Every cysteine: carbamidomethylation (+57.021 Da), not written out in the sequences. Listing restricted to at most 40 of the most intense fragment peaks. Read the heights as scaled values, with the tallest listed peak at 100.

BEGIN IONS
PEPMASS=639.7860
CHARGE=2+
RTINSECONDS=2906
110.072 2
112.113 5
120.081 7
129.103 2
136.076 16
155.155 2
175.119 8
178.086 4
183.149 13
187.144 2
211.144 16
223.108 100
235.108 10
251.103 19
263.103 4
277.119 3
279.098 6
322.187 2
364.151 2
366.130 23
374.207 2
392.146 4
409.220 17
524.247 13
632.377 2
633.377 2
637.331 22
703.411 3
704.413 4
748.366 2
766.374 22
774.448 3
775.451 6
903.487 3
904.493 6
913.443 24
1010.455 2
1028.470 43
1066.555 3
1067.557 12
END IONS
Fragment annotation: 175.119 [y1]; 322.187 [y2]; 409.220 [y3]; 524.247 [y4]; 637.331 [y5]; 766.374 [y6]; 913.443 [y7]; 1028.470 [y8]; 251.103 [b2]; 366.130 [b3]; 748.366 [y6-H2O]; 1010.455 [y8-H2O]; 223.108 [a2]; 235.108 [internal-SF]; 263.103 [internal-DF]; 277.119 [internal-FE]; 279.098 [internal-YD]; 392.146 [internal-DFE]; 120.081 [imm(F)]; 136.076 [imm(Y)]
Best candidate: SYDFEIDSFR
Confidence: 99%
Other possibilities: none
Modifications: none | Mass error: +0.8 ppm | Share of listed intensity explained: 79% | Bond coverage: 8 of 9 | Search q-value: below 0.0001 | Organism: Photorhabdus laumondii

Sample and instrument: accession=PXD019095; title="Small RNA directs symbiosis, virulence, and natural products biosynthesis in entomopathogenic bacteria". The sample under study is from Photorhabdus laumondii. Protease: trypsin. Note that the instrument was Q Exactive.